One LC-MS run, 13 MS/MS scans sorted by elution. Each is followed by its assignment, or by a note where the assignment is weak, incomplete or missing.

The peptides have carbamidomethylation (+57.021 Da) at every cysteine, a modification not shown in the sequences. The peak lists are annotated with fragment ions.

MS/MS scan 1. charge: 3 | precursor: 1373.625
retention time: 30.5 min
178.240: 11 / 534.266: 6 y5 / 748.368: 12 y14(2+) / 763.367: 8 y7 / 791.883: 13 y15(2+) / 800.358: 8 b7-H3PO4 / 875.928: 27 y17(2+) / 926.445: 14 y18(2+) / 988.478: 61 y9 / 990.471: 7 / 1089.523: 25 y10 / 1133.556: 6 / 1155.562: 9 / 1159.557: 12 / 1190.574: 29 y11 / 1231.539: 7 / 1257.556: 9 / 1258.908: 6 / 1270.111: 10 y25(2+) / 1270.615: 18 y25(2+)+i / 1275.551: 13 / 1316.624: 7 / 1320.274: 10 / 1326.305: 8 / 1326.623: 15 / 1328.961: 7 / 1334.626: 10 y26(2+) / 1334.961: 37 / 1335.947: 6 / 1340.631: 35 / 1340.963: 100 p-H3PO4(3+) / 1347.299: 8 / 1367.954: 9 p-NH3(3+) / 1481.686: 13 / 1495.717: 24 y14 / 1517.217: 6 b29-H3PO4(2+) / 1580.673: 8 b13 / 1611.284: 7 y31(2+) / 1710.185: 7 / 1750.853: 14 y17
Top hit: TQS[Phospho]EESRPQSLQQ[Deamidated]PATSTTETPASPAHTTPQTQNTSGR
P(correct): 35%
Close rivals: T[Phospho]QSEESRPQSLQQPATSTTETPASPAHTTPQTQNTSGR at M+1 - 20%; TQS[Phospho]EESRPQSLQQPATSTTETPASPAHTTPQTQNTSGR at M+1 - 10%; TQSEES[Phospho]RPQSLQQPATSTTETPASPAHTTPQTQNTSGR at M+1 - 5%

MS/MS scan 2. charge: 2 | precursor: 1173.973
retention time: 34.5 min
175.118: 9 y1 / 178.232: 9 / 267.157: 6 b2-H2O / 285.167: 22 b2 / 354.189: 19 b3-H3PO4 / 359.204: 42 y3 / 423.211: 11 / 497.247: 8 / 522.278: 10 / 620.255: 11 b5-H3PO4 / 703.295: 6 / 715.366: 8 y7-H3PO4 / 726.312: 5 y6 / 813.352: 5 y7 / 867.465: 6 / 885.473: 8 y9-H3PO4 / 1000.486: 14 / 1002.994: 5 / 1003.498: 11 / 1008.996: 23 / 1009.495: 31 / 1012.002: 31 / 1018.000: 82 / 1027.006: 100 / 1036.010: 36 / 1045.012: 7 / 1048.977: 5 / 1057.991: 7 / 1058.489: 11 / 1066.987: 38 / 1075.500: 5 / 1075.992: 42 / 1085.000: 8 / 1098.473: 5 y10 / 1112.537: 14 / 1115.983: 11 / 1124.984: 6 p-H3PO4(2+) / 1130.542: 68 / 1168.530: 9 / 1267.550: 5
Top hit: RQS[Phospho]S[Phospho]VTSQSQDVASLSS[Phospho]PSR
P(correct): 35%
Close rivals: RQS[Phospho]SVTSQS[Phospho]QDVASLSS[Phospho]PSR - 10%; RQS[Phospho]SVTS[Phospho]QSQDVASLSS[Phospho]PSR - 10%; RQS[Phospho]SVT[Phospho]SQSQDVASLSS[Phospho]PSR - 5%

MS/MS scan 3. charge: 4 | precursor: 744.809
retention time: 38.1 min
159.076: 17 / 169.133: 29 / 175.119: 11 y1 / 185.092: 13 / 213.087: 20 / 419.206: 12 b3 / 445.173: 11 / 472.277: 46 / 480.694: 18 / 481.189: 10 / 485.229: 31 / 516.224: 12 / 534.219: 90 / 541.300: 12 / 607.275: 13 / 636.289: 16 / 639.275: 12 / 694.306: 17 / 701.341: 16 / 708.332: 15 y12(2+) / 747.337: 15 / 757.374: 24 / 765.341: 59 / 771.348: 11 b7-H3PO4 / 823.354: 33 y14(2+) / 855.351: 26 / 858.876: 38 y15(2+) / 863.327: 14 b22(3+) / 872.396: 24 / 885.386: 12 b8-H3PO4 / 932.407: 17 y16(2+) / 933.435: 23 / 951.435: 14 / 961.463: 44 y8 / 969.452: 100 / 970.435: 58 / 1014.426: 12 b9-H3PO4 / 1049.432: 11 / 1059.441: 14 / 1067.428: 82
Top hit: FRDPGS[Phospho]ENEFADDEHSTVEESEGRR at M+1
P(correct): 90%

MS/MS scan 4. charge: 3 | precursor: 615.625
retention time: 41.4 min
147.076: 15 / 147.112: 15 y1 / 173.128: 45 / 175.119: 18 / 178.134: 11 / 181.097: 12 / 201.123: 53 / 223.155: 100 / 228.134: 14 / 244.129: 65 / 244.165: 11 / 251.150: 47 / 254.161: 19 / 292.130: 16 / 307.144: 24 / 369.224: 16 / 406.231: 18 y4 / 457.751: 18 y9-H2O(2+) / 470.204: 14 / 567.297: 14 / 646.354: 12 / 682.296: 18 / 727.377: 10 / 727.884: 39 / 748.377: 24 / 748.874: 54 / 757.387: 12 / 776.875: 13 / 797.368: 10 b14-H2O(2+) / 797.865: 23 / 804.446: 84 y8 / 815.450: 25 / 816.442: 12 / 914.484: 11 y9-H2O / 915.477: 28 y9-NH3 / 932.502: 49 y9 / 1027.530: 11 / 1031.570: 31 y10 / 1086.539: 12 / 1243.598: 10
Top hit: MMDRS[Phospho]LVQGELVTASK
P(correct): 90%

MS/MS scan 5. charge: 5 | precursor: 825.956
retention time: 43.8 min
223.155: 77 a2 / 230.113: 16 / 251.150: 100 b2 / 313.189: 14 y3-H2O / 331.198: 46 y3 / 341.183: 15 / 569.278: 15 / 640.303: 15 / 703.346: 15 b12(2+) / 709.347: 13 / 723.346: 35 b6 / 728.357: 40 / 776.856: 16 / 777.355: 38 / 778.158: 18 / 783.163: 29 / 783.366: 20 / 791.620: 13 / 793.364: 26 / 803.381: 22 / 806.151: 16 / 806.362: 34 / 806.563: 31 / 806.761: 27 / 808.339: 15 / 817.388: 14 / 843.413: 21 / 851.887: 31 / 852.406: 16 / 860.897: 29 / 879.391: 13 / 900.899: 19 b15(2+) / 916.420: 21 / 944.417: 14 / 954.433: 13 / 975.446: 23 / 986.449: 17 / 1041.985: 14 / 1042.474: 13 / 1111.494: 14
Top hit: HLTQQDTRPAEQS[Phospho]LDMDDKDYSEADGLSERTT[Phospho]PSK at M+1
P(correct): 15%
Close rivals: HLTQQDTRPAEQS[Phospho]LDMDDKDYSEADGLS[Phospho]ERTTPSK at M+1 - 5%; HLTQQDTRPAEQS[Phospho]LDMDDKDYSEADGLSERT[Phospho]TPSK at M+1 - 5%

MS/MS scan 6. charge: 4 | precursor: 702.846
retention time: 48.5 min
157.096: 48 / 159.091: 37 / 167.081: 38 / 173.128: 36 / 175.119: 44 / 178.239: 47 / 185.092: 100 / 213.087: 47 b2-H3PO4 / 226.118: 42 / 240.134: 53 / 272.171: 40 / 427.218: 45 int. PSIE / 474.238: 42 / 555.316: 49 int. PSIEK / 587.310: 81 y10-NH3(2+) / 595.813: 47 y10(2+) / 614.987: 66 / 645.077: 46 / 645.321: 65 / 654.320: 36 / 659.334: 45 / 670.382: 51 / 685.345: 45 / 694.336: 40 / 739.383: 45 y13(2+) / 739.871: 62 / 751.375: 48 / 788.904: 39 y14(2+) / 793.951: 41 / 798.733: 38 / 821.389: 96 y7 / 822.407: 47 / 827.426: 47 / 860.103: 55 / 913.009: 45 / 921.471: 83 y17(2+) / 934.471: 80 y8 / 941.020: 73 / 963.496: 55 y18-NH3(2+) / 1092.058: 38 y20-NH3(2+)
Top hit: ET[Phospho]PSIEKTPPAVATDQKLEESEVTK at M+1
P(correct): 65%
Close rivals: ETPSIEKT[Phospho]PPAVATDQKLEESEVTK at M+1 - 15%; ETPS[Phospho]IEKTPPAVATDQKLEESEVTK at M+1 - 5%

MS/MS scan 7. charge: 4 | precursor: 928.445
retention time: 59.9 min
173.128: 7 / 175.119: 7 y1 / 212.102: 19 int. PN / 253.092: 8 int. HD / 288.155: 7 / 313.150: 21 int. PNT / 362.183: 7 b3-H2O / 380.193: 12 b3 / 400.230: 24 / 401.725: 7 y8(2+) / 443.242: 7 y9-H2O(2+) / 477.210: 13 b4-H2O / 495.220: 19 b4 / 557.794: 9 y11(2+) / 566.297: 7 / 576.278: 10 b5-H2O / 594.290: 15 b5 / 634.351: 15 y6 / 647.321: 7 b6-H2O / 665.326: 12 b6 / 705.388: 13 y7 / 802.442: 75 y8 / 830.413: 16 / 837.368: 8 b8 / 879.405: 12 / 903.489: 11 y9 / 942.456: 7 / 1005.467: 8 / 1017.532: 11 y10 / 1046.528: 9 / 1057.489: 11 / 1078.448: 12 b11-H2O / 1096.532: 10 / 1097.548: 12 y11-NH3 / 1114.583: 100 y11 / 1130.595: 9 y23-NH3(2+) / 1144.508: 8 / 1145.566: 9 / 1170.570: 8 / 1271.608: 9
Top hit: EIHDVAGDGDSLGS[Phospho]PGPTRSPSLGNVPNTPASTISAR at M+1
P(correct): 35%
Close rivals: EIHDVAGDGDSLGSPGPTRS[Phospho]PSLGNVPNTPASTISAR at M+1 - 30%; EIHDVAGDGDS[Phospho]LGSPGPTRSPSLGNVPNTPASTISAR at M+1 - 10%; EIHDVAGDGDSLGSPGPTRSPS[Phospho]LGNVPNTPASTISAR at M+1 - 10%

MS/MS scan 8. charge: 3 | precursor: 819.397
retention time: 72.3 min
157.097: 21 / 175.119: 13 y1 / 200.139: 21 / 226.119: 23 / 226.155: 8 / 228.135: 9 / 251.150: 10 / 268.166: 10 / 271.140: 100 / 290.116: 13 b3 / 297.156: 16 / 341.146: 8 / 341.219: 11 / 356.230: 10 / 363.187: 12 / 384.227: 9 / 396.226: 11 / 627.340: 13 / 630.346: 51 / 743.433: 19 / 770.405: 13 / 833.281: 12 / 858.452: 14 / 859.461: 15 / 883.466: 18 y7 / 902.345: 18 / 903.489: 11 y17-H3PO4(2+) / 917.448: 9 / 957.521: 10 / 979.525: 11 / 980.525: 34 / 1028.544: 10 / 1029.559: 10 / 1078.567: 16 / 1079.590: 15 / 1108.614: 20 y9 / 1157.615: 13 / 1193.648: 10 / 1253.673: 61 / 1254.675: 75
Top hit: TGMYVATLAGSQS[Phospho]PKPLMVHMR at M+1
P(correct): 45%
Close rivals: TGMYVATLAGS[Phospho]QSPKPLMVHMR at M+1 - 10%; TGMYVAT[Phospho]LAGSQSPKPLMVHMR at M+1 - 5%

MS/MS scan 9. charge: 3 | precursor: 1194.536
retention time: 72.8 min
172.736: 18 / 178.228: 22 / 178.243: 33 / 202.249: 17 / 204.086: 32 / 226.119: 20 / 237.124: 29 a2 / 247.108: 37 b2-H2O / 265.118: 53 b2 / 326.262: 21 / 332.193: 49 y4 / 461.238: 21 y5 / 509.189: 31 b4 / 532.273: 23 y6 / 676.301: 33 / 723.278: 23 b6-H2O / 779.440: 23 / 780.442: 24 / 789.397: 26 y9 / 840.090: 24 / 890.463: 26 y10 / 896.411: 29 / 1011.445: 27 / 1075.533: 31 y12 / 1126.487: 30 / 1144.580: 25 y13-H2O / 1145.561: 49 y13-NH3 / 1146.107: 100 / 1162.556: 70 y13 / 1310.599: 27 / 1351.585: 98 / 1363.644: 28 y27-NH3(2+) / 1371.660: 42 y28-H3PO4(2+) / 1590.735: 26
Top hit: YTEDMTPTEQT[Phospho]PRGSMESLALSNATGLSAEGGAK at M+1
P(correct): 35%
Close rivals: YTEDMTPTEQTPRGSMES[Phospho]LALSNATGLSAEGGAK at M+1 - 25%; YTEDMTPTEQTPRGS[Phospho]MESLALSNATGLSAEGGAK at M+1 - 15%; YTEDMTPT[Phospho]EQTPRGSMESLALSNATGLSAEGGAK at M+1 - 5%

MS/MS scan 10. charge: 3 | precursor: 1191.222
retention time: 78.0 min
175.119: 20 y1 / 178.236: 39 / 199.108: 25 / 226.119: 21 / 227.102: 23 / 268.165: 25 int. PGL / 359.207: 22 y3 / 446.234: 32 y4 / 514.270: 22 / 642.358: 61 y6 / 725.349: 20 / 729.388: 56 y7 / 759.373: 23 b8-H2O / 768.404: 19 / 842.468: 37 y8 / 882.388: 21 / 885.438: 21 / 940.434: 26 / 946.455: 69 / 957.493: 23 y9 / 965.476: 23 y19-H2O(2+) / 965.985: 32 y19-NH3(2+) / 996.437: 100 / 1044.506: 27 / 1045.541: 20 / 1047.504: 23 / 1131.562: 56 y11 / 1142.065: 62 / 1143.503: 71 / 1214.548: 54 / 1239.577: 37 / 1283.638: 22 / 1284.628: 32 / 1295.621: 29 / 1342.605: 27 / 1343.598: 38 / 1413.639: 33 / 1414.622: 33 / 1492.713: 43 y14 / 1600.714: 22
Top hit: SSPGLYTAPVQDS[Phospho]LQPTAVSPTYSSDISPVSPSR
P(correct): 90%

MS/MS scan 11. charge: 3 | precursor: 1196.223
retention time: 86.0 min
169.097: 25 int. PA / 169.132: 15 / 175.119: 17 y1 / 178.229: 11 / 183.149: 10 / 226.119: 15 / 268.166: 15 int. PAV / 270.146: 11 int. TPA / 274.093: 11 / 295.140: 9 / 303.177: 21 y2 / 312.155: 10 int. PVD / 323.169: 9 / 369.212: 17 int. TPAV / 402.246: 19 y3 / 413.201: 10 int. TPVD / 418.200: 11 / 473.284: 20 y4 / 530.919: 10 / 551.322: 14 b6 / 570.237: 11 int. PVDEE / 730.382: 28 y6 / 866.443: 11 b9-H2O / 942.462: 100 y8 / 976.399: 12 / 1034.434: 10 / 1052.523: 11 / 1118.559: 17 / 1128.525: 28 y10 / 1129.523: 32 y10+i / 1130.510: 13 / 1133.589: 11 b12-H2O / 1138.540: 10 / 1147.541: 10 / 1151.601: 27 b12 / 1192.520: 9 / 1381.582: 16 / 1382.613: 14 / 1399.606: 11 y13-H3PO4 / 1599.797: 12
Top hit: GPSPLVTMTPAVPAVTPVDEESS[Phospho]DGEPDQEAVQR at M+1
P(correct): 40%
Close rivals: GPSPLVTMTPAVPAVTPVDEES[Phospho]SDGEPDQEAVQR at M+1 - 35%; GPSPLVTMTPAVPAVT[Phospho]PVDEESSDGEPDQEAVQR at M+1 - 10%

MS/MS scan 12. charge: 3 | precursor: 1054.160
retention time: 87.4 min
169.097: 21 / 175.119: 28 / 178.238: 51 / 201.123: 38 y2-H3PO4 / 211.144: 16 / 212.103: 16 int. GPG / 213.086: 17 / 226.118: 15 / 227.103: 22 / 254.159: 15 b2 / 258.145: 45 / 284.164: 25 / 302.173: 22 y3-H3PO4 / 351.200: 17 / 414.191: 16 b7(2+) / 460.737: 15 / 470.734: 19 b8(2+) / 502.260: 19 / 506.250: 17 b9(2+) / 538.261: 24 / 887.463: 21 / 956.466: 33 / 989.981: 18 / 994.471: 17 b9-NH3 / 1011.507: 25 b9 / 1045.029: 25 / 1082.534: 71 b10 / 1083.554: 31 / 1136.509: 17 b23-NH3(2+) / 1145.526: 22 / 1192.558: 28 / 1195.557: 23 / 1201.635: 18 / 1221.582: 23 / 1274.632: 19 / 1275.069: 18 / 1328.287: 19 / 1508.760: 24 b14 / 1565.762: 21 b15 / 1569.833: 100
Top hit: RPSHEGYLAAPSLEGPGPDGDGQMQLVTS[Phospho]L at M+1
P(correct): 85%

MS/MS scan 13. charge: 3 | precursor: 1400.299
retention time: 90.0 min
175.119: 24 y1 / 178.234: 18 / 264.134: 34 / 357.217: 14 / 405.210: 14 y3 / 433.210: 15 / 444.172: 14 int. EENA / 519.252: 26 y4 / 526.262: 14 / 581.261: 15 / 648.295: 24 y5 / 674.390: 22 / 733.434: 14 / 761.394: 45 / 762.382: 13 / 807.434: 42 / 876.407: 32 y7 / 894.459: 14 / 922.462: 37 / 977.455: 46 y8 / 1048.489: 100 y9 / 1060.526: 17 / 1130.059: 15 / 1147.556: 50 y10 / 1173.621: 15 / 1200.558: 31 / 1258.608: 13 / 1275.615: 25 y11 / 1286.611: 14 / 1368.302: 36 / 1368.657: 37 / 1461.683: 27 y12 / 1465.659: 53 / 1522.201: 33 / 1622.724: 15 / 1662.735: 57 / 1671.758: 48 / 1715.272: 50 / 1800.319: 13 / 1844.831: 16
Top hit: IEENAET[Phospho]PALEDSLSSPLESQQQCWQVATDIENTER at M+1
P(correct): 55%
Close rivals: IEENAETPALEDSLSS[Phospho]PLESQQQCWQVATDIENTER at M+1 - 15%; IEENAETPALEDSLS[Phospho]SPLESQQQCWQVATDIENTER at M+1 - 5%; IEENAETPALEDS[Phospho]LSSPLESQQQCWQVATDIENTER at M+1 - 5%

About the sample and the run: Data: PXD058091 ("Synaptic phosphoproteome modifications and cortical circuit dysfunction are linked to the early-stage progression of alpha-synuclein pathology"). Derived from Mus musculus. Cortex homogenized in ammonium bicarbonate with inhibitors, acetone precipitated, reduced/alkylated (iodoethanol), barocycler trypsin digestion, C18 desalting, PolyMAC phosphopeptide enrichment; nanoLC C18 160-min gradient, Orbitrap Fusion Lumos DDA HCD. Sample conditions: strain: C57; material: sensorimotor cortex homogenate; treatment: alpha-synuclein preformed fibrils; time: 3 months post-injection; extract: phosphopeptide enrichment (PolyMAC). Digestion was done with trypsin. Fragment spectra were generated by HCD and measured on Orbitrap Fusion Lumos.